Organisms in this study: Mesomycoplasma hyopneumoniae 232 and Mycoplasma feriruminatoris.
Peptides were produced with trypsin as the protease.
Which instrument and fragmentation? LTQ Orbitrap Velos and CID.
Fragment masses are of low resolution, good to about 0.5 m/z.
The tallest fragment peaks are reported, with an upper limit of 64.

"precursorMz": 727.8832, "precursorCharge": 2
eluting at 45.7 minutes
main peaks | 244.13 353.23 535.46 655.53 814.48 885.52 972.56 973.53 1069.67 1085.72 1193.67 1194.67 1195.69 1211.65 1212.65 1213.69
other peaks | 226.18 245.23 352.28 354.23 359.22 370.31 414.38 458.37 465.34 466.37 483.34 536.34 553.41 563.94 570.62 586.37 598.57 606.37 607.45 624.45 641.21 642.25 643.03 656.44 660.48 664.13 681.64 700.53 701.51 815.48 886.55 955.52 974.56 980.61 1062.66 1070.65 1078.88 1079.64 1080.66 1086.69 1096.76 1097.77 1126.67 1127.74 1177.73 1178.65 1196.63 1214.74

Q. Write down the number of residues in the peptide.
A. The peptide has 13 residues.

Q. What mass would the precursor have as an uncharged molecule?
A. By the relation M = (m/z − 1.00728) × 2, M is 1453.752 Da.

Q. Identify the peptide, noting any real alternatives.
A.
- QLQLSANNQVDPK - high

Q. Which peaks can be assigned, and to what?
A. 244.13 = y2 | 359.22 = y3 | 458.37 = y4 | 586.37 = y5 | 700.53 = y6 | 814.48 = y7 | 885.52 = y8 | 972.56 = y9 | 1085.72 = y10 | 1213.69 = y11 | 607.45 = y11 2+ | 664.13 = y12 2+ | 370.31 = b3 | 483.34 = b4 | 1096.76 = b10 | 1211.65 = b11 | 226.18 = y2-H2O | 955.52 = y9-NH3 | 598.57 = y11-H2O 2+ | 352.28 = b3-H2O | 353.23 = b3-NH3 | 465.34 = b4-H2O | 466.37 = b4-NH3 | 553.41 = b5-NH3 | 624.45 = b6-NH3 | 980.61 = b9-NH3 | 1079.64 = b10-NH3 | 1193.67 = b11-H2O | 354.23 = b3-NH3 isotope | 701.51 = y6 isotope | 815.48 = y7 isotope | 886.55 = y8 isotope | 973.53 = y9 isotope | 1080.66 = b10-NH3 isotope | 1086.69 = y10 isotope | 1097.77 = b10 isotope | 1194.67 = b11-H2O isotope | 1214.74 = y11 isotope